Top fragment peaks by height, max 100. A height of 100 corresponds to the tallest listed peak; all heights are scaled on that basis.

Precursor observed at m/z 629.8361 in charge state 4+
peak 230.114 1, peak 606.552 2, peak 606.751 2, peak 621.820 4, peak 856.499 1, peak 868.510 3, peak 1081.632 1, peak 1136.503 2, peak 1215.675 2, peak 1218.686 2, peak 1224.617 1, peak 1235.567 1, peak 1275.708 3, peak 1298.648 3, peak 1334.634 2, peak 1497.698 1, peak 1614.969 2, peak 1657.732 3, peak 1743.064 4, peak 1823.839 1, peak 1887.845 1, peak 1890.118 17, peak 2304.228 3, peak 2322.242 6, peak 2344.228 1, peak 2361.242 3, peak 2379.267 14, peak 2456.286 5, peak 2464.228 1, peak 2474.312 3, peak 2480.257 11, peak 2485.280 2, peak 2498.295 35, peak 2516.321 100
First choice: ARIRQKDEEDKARFRGIFSH(+57.02), probability 10% / ARIRQKDEE(+57.02)DKARFRGIFSH, probability 10% / ARIRQKDE(+57.02)EDKARFRGIFSH, probability 10% / ARIRQKDEED(+57.02)KARFRGIFSH, probability 5%
Labelled peaks, assuming the first: 1275.708 y10, 868.510 b7, 2304.228 b19, 1224.617 b10-NH3, 2516.321 precursor

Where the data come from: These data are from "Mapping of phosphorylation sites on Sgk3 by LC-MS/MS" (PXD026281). The origin of the sample is Homo sapiens. Proteins were proteolysed with Glu-C. Acquisition was done on Q Exactive. Fragments with a clear isotope pattern were recalculated as singly charged ions.